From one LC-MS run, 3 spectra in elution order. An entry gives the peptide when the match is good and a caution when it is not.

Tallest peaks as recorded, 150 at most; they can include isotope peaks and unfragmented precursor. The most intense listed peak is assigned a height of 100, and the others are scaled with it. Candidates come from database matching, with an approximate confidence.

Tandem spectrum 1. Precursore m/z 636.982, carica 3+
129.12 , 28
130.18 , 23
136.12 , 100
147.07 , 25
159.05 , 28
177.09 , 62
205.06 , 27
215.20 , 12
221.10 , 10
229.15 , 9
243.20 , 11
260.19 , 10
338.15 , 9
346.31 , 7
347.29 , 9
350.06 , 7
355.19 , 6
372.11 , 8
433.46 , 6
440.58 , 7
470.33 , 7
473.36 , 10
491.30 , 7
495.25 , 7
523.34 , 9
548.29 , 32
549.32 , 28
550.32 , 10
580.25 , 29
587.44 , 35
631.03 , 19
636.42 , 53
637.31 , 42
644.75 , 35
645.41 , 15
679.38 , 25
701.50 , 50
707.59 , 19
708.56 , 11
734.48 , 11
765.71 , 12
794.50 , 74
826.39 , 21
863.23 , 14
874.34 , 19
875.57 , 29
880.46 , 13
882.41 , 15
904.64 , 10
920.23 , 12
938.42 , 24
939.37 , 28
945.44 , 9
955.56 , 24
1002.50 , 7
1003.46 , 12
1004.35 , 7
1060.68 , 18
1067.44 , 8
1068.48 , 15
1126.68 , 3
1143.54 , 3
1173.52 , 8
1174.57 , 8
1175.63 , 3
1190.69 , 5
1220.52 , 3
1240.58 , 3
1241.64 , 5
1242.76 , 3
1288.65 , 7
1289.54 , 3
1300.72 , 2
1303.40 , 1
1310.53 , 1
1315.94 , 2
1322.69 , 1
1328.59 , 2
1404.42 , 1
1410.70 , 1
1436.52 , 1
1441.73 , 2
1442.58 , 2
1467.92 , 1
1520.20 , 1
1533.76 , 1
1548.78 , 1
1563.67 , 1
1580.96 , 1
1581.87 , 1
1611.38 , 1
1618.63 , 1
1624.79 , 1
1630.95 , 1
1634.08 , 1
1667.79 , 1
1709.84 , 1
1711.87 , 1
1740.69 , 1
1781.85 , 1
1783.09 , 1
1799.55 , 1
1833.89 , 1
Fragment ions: 129.12 = y1-H2O | 136.12 = immonium Y | 147.07 = y1 | 159.05 = b2 | 243.20 = y2-NH3 | 260.19 = y2 | 347.29 = y3 | 587.44 = y11++ | 631.03 = precursor-H2O+++ | 644.75 = y12++ | 701.50 = y13++ | 765.71 = y14++ | 794.50 = y15++ | 874.34 = y7 | 882.41 = b17++ | 904.64 = y17++ | 1002.50 = y9 | 1173.52 = y11 | 1288.65 = y12 | 1289.54 = y12 isotope
Sequence: TGYGEIN(deam)GNAGEREISLK
Match confidence: 0.80
Alternative assignments: TGYGEINGN(deam)AGEREISLK (0.05)
Source protein: FMR1-interacting protein NUFIP2 (Nufip2, Q5F2E7)

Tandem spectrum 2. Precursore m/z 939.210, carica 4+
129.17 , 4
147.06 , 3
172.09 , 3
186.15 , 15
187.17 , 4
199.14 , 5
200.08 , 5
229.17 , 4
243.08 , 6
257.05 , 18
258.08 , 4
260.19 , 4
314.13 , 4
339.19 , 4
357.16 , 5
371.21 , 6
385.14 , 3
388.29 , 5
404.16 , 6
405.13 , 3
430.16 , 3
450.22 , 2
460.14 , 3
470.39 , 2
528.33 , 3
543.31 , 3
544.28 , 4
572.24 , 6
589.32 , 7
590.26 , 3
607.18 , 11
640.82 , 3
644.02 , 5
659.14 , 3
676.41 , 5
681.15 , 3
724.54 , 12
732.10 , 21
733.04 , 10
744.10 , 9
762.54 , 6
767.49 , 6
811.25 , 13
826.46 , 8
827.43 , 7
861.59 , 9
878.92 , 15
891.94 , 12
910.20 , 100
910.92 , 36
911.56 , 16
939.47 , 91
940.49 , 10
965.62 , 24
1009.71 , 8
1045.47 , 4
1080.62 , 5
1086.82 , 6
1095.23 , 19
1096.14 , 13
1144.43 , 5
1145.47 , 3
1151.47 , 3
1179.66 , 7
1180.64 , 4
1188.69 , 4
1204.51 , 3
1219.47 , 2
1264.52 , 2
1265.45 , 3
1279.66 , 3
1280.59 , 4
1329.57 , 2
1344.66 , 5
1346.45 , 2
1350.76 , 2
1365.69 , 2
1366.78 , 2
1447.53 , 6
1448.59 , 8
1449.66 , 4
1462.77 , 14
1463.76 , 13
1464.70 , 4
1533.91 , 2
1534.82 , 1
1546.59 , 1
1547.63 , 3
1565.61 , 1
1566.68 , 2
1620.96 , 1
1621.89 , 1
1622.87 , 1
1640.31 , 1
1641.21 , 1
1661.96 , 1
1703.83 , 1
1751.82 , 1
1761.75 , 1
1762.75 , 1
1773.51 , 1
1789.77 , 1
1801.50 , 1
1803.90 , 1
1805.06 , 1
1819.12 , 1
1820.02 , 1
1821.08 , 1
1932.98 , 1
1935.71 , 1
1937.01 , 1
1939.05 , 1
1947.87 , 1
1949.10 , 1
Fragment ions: 147.06 = y1 | 186.15 = b2 | 229.17 = a3 | 243.08 = y2-NH3 | 257.05 = b3 | 260.19 = y2 | 371.21 = y3-NH3 | 388.29 = y3 | 404.16 = b4 | 572.24 = b6-NH3 | 589.32 = b6 | 659.14 = b7-NH3 | 676.41 = b7 | 732.10 = y13++ | 767.49 = y14++ | 811.25 = b18++ or y15++ | 826.46 = y7 | 861.59 = y16++ | 891.94 = y26-H2O+++ | 910.20 = y17++ | 1009.71 = y19++ | 1045.47 = b12-NH3 | 1095.23 = y21++ | 1179.66 = y10 | 1180.64 = y10 isotope | 1264.52 = b14 | 1447.53 = b16-H2O | 1448.59 = b16-NH3 | 1449.66 = b16-NH3 isotope | 1462.77 = y13 | 1463.76 = y13 isotope | 1547.63 = b17-NH3
Sequence: NAAFGQSGGANSDSNSVGNAQPTSAPSVESHPVLEKLK isolated at M+1
Match confidence: 0.85
Alternative assignments: other (0.15)
Bonds covered: 17 of 37
Source protein: YTH domain-containing family protein 1 (Ythdf1, P59326)

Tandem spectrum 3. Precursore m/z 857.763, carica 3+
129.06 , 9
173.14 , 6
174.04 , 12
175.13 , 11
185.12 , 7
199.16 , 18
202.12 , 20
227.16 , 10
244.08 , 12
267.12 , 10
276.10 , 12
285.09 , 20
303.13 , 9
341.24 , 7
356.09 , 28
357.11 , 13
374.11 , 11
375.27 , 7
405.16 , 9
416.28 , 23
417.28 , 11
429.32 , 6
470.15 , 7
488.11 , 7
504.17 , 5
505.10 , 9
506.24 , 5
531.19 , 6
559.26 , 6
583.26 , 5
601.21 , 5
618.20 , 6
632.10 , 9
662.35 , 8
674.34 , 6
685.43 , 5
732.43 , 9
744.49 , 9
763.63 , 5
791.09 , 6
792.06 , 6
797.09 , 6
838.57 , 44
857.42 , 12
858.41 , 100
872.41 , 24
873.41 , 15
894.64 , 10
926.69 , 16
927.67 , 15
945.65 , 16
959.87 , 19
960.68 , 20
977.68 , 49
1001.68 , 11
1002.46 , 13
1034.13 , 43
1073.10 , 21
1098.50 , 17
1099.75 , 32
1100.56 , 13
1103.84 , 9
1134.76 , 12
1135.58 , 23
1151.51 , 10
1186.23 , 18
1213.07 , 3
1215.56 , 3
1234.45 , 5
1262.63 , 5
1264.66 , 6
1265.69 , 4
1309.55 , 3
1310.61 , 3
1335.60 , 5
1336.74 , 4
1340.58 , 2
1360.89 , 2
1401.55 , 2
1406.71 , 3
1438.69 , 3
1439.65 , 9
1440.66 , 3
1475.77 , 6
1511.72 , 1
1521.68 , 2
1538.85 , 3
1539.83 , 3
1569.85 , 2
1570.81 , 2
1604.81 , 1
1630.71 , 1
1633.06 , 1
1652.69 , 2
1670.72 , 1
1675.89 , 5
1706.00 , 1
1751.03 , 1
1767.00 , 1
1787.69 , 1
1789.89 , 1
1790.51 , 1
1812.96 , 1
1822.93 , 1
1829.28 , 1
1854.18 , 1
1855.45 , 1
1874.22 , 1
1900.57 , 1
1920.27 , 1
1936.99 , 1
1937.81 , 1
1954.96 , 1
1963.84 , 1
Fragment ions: 129.06 = y1-H2O | 174.04 = a2 | 185.12 = b2-NH3 | 202.12 = b2 | 285.09 = b3-H2O or y2-H2O | 303.13 = y2 or b3 | 356.09 = b4-H2O | 374.11 = b4 | 416.28 = y3 | 488.11 = b5-NH3 | 505.10 = b5 | 531.19 = y4 | 601.21 = b6-NH3 | 618.20 = b6 | 632.10 = y10++ | 662.35 = y5 | 791.09 = y20+++ | 872.41 = y7 | 873.41 = y7 isotope | 926.69 = y15++ | 977.68 = y16++ | 1034.13 = y17++ | 1099.75 = y18++ | 1213.07 = b21++ | 1262.63 = y10 | 1309.55 = b12 | 1406.71 = b13-H2O | 1604.81 = y13
Sequence: NSTAMLTTFNEVN(deam)M(ox)KPIMDLRK
Match confidence: 0.70
Alternative assignments: NSTAMLTTFN(deam)EVNM(ox)KPIMDLRK (0.15); other (0.15)

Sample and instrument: The proteins had been digested by trypsin. Mass spectrometer Orbitrap Fusion, fragmentation HCD. MS2 resolution: low (0.5 m/z tolerance).